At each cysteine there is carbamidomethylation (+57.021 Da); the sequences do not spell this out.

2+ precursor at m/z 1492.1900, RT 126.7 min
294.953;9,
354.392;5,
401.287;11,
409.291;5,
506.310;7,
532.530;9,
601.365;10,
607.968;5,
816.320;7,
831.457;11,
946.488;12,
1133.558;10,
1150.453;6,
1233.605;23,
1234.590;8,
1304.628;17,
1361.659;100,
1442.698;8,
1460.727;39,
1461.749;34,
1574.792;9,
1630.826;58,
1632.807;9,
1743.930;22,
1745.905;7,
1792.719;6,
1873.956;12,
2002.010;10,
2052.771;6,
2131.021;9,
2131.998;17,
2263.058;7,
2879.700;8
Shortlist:
1) NTSSETTMEEELGLVGATADDTEAELIR picked at isotope +1 | 0.80
2) N[Deamidated]TSSETTMEEELGLVGATADDTEAELIR | 0.10
The extra dalton could be deamidation or an isotope peak.
Protein match: Condensin complex subunit 1 (NCAPD2, Q15021)
Residues: 970-997
Protein's organism: Homo sapiens
Peak labels, assuming the first: 401.287 (y3); 601.365 (y5); 831.457 (y7); 946.488 (y8); 1233.605 (y11); 1304.628 (y12); 1361.659 (y13); 1442.698 (y14-H2O); 1460.727 (y14); 1630.826 (y16); 1743.930 (y17); 2002.010 (y19); 2131.021 (y20)

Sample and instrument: The sample was obtained from Homo sapiens. Sample details: material: erythroid cells differentiated from umbilical cord blood; fraction: SCX fraction 2; method: label-free, Q Exactive. Proteolysis was carried out with trypsin. Fragmented by HCD.